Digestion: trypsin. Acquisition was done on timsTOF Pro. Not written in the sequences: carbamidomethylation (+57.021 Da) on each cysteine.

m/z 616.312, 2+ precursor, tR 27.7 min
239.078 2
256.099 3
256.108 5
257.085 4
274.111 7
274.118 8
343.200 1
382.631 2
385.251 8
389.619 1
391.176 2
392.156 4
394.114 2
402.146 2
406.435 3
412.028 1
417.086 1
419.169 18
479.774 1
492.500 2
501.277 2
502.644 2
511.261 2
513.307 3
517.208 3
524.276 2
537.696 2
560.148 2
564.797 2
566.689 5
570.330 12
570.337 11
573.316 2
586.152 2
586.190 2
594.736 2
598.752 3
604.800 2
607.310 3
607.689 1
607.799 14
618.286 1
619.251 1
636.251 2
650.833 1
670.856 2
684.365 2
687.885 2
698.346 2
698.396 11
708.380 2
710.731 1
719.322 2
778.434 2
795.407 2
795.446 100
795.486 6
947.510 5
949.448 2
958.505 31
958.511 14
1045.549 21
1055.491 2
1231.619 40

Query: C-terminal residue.
The residue is arginine (R).

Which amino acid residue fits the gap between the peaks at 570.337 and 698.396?
The interval measures 128.059 and matches glutamine (Q), residue mass 128.059.

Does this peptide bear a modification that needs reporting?
Negative.

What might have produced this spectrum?
  WSYPQGQPLR - 99%

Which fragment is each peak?
y3 385.251 | y4 513.307 | y5 570.337 | y6 698.396 | y7 795.446 | y8 958.511 | y9 1045.549 | b2 274.118 | b6 719.322 | y7-NH3 778.434 | b2-H2O 256.108 | b3-H2O 419.169 | prec-H2O 2+ 607.310 | prec-NH3 2+ 607.799 | prec 1231.619

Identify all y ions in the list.
y3, y4, y5, y6, y7, y8 and y9.

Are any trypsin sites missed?
Missed sites: 0.

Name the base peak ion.
The peak at m/z 795.446 is the ion y7, which here means the last 7 residues (PQGQPLR), charge 1+.